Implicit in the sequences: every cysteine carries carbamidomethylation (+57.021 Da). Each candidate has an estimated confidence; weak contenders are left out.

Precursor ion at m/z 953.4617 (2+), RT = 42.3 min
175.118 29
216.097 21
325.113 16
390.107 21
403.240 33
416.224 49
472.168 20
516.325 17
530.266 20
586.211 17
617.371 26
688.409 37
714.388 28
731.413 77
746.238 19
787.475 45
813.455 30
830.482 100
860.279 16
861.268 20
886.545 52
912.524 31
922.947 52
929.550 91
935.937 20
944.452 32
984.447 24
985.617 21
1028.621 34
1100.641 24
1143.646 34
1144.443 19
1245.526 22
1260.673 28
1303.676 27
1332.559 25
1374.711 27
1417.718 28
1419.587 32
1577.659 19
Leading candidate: QSSGENCDVVVNTLGK(carb)R [probable]
Elemental formula: C75H128N26O30S
Monoisotopic mass: 1904.9010 Da
Matched intensity: 58%
Bonds covered: 12 of 16
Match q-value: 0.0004
Taxon: Homo sapiens
Neutral mass: 1904.909 Da
Matched peaks: y1 at 175.12, b2 at 216.10, int NCD at 390.11, y3 at 403.24, b5-NH3 at 472.17, y4 at 516.33, b6-NH3 at 586.21, y5 at 617.37, y6-NH3 at 714.39, y6 at 731.41, b7-NH3 at 746.24, y7-NH3 at 813.46, y7 at 830.48, b8-H2O at 860.28, b8-NH3 at 861.27, y8-NH3 at 912.52, y8 at 929.55, precursor-H2O++ at 944.45, y9 at 1028.62, y10 at 1143.65, y11 at 1303.68, y12 at 1417.72

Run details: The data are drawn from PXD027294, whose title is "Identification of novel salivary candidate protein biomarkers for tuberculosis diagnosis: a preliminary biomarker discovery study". The sample was prepared from Homo sapiens. Sample conditions: material: saliva. Cleavage enzyme: trypsin. Fragmentation was carried out by HCD, with Q Exactive as the instrument.